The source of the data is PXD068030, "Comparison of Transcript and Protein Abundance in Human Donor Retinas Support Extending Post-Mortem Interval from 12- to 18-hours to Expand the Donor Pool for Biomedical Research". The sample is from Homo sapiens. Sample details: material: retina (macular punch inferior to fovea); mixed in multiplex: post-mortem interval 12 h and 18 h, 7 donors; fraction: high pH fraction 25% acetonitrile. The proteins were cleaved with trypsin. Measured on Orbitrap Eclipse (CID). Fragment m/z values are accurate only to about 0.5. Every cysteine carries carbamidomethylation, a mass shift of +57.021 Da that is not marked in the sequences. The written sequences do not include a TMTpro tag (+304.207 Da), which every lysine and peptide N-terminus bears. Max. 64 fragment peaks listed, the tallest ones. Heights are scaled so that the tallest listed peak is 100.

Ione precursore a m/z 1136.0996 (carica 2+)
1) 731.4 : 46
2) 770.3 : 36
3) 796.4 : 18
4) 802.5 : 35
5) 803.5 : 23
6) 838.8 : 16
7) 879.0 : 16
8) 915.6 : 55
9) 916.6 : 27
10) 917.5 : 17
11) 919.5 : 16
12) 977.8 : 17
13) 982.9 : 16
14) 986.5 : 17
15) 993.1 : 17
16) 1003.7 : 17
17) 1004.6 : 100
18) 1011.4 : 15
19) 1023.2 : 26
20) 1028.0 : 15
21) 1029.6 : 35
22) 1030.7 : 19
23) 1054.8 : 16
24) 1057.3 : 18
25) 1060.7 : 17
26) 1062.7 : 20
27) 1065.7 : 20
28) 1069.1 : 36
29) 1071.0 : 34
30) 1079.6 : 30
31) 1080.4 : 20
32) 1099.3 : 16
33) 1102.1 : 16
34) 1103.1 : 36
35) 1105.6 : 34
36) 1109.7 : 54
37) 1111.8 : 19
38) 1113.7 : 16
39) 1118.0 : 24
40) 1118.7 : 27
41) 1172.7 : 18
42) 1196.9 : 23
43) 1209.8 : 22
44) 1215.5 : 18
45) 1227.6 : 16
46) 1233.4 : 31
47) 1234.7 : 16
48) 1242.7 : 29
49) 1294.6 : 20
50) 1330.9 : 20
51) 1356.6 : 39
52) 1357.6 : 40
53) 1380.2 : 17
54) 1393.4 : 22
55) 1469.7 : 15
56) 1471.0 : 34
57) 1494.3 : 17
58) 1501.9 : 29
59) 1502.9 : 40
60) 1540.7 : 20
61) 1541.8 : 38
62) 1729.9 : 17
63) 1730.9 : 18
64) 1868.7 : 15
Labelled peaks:
731.4 b_4
770.3 y_6
802.5 b_5
803.5 b_5 isotope
915.6 b_6
916.6 b_6 isotope
1029.6 b_7
1030.7 b_7 isotope
1356.6 y_11
1357.6 y_11 isotope
1469.7 y_12
1501.9 b_11
1540.7 y_13
1729.9 b_13
1730.9 b_13 isotope
Proposed peptide: VDIVAINDPFIDLNYM(+15.99)V, probability 0.75
Precursor neutral mass: 2270.185 Da